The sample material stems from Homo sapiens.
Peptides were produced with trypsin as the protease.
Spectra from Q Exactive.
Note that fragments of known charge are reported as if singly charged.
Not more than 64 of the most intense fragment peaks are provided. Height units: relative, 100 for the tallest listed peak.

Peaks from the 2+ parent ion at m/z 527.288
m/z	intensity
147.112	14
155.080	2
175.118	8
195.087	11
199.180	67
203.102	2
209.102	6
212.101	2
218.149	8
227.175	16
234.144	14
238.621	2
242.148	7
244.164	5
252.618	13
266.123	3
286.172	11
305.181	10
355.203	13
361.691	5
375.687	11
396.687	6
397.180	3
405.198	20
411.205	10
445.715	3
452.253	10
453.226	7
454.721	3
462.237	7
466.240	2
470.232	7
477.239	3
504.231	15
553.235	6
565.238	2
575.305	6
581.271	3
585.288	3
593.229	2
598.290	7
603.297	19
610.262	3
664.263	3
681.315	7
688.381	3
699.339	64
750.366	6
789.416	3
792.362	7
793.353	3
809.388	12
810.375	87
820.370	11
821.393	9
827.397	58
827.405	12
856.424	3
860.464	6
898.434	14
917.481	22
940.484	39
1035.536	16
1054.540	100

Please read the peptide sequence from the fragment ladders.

Neutral mass 1052.561 Da (precursor m/z 527.288, 2+).

y series | from C-terminus | start H2O + H+ (19.018):
y1 147.112: +128.094 = K
y2 218.149: +71.037 = A
y3 355.203: +137.054 = H
y4 470.232: +115.029 = D
y5 598.290: +128.058 = Q
y6 699.339: +101.049 = T
y7 827.397: +128.058 = Q
y8 940.484: +113.087 = L/I
Gap between the last y ion and the whole peptide (MH+): 113.08 = L/I

Result: LLQTQDHAK, 1052.561 Da (calculated). The mass differences alone cannot distinguish L from I.

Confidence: very strong
Assigned peaks: y1 = 147.112 | y2 = 218.149 | y3 = 355.203 | y4 = 470.232 | y5 = 598.290 | y6 = 699.339 | y7 = 827.397 | y8 = 940.484 | b2 = 227.175 | y5-NH3 = 581.271 | y7-H2O = 809.388 | y7-NH3 = 810.375 | y7-H2O^2 = 405.198 | b8-NH3^2 = 445.715 | a2 = 199.180 | HA internal = 209.102 | LQ internal = 242.148